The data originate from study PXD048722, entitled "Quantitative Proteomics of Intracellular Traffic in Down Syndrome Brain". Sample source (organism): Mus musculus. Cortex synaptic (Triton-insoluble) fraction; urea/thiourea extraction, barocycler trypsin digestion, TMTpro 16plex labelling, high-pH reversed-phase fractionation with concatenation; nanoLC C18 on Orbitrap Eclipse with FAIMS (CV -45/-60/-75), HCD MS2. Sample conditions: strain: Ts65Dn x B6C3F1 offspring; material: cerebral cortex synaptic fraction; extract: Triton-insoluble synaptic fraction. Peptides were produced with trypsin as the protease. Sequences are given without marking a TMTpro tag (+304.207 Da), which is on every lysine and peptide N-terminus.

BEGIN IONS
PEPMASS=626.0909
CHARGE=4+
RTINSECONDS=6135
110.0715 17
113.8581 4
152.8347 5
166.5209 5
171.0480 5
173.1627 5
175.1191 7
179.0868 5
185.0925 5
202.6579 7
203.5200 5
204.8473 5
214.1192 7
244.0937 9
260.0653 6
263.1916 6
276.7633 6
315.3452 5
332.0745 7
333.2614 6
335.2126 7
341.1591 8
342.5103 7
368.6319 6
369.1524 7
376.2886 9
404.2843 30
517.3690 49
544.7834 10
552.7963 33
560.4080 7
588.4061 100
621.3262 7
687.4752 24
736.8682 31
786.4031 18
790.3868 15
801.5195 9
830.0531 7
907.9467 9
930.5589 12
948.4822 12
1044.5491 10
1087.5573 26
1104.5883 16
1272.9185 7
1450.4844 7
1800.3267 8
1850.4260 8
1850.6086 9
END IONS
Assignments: 175.12 [y(1)], 1104.59 [y(9)], 552.80 [y(9)++], 621.33 [y(10)++], 736.87 [y(13)++], 786.40 [y(14)++], 907.95 [y(16)++], 404.28 [b(1)], 517.37 [b(2)], 588.41 [b(3)], 687.48 [b(4)], 801.52 [b(5)], 930.56 [b(6)], 790.39 [y(6)-NH3], 1087.56 [y(9)-NH3], 948.48 [y(17)-H2O++], 376.29 [a(1)], 560.41 [a(3)], 185.09 [internal PS], 214.12 [internal VN], 244.09 [internal NE], 369.15 [internal GSSH], 110.07 [imm(H)]
First choice: VIAVNEVGSSHPSLPSERYR
Conf.: 0.99
Calculated monoisotopic mass: 2500.3359 Da; Backbone bonds with an ion: 10 of 19; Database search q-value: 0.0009; Species: Mus musculus; Precursor neutral mass: 2500.334 Da; Order not fixed by the main ion series: G8-S10, P12-Y19